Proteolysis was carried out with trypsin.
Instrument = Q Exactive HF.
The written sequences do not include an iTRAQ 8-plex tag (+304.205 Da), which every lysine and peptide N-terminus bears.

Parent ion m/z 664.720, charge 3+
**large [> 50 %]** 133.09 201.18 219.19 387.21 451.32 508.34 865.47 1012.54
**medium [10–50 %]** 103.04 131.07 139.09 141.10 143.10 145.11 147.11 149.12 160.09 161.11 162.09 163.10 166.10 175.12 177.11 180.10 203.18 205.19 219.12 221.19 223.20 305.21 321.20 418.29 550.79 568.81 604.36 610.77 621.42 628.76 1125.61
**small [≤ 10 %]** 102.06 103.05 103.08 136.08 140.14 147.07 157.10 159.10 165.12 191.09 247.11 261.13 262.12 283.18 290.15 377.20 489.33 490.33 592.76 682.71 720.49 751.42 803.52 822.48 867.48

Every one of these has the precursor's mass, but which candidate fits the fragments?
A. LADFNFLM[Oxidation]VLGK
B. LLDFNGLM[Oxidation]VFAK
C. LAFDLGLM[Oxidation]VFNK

Candidate A: LADFNFLM[Oxidation]VLGK.

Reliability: secure, 99%
Ion assignments: 451.32 (y1), 508.34 (y2), 621.42 (y3), 720.49 (y4), 418.29 (b1), 489.33 (b2), 604.36 (b3), 751.42 (b4), 865.47 (b5), 1012.54 (b6), 1125.61 (b7), 490.33 (y2-H2O), 803.52 (y5-CH4SO), 305.21 (cleaved tag)